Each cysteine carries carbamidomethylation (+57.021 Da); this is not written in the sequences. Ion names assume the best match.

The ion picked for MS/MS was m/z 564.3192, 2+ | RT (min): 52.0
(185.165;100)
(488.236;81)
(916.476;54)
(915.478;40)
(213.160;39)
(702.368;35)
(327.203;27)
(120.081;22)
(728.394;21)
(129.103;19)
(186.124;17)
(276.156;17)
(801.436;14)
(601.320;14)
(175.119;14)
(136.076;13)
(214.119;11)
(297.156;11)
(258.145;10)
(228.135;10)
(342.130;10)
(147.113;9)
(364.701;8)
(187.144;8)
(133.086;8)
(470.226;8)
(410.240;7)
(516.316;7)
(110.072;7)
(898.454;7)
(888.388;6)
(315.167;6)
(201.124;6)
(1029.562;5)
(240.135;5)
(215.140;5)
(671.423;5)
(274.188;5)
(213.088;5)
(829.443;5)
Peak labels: 147.113 is y1, 276.156 is y2, 488.236 is y4, 601.320 is y5, 702.368 is y6, 801.436 is y7, 915.478 is y8, 213.160 is b2, 327.203 is b3, 129.103 is y1-H2O, 258.145 is y2-H2O, 470.226 is y4-H2O, 898.454 is y8-NH3, 185.165 is a2, 186.124 is internal-NV-CO, 187.144 is internal-TL-CO, 201.124 is internal-VT, 213.088 is internal-PD, 214.119 is internal-NV, 215.140 is internal-TL, 228.135 is internal-IN, 297.156 is internal-NVT-H2O, 315.167 is internal-NVT, 342.130 is internal-PDE
ID: VINVTLPDEK - 99%
Intensity explained: 73%
Species: Homo sapiens
Residues whose order the peaks leave open: V1-I2, P7-D8

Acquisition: The sample was taken from Homo sapiens. Conditions of this sample: material: bladder tissue; method: LC-MS/MS, Q Exactive HF. Dissociation method: HCD.